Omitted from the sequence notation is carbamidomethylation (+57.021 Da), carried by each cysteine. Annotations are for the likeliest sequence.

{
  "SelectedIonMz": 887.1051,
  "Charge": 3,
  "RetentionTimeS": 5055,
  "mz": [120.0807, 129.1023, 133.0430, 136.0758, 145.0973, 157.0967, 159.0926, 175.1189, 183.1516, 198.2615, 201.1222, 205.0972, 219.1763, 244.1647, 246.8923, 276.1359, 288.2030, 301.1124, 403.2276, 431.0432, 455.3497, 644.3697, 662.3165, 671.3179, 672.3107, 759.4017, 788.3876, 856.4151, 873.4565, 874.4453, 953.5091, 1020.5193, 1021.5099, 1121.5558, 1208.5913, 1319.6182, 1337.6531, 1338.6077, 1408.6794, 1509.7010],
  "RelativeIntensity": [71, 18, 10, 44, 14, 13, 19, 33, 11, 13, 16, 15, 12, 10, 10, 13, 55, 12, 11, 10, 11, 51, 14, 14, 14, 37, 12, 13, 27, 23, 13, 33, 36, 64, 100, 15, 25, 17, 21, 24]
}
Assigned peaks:
- imm. F, 120.0807
- imm. Y, 136.0758
- y1, 175.1189
- int(SI), 201.1222
- int(GF), 205.0972
- int(GFA), 276.1359
- y2, 288.2030
- b3, 301.1124
- y3, 403.2276
- y5, 644.3697
- b7-H2O, 671.3179
- b7-NH3, 672.3107
- y6, 759.4017
- b8, 788.3876
- y7-NH3, 856.4151
- y7, 873.4565
- y8, 1020.5193
- y9, 1121.5558
- y10, 1208.5913
- y11-NH3, 1319.6182
Leading candidate: N(deam)GQGFALVYSITAQSTFNDLQDLR
Posterior probability: 0.75
Competing matches: NGQ(deam)GFALVYSITAQSTFNDLQDLR (confidence 0.10); NGQGFALVYSITAQ(deam)STFNDLQDLR (confidence 0.05)
The fragments leave the site open.
Neutral mass: 2658.293 Da

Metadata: Organism of origin: Homo sapiens. Conditions of this sample: material: laser-microdissected glomeruli (FFPE kidney biopsy). The digest was prepared with trypsin.